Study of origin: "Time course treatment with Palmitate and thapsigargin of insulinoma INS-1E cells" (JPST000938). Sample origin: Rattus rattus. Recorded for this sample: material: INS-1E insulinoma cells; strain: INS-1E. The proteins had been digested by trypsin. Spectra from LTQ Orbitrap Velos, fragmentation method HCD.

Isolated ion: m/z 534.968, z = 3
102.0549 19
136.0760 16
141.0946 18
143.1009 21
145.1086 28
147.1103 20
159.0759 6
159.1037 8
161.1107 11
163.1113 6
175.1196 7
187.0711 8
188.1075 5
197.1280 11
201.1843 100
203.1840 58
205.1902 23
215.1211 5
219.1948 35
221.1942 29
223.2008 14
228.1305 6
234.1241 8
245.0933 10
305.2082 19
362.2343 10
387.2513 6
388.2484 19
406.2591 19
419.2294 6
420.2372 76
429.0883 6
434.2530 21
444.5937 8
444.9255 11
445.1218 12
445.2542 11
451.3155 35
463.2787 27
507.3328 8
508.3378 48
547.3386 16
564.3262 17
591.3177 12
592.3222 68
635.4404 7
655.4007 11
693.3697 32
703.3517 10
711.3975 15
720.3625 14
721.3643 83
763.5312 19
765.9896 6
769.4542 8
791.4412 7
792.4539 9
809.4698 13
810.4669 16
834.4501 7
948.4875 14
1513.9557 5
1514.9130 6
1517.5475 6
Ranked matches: {"(+304.21)-TGEEINFGK(+304.21)": 0.99}
PTMs: an iTRAQ 8-plex tag on the N-terminus and an iTRAQ 8-plex tag on K9 | Chemical formula: C57[13C]14H115N17[15N]2O22 | Bonds covered: 8 of 8 | Measured neutral mass: 1601.882 Da | Order not shown by the fragments: none
Fragment assignments: imm. E (102.05); intact tag (305.21); b1 (406.26); y1 (451.32); b2 (463.28); y2 (508.34); a3 (564.33); b3 (592.32); y3 (655.40); a4 (693.37); b4-H2O (703.35); b4 (721.36); y4 (769.45); b5 (834.45); b6 (948.49)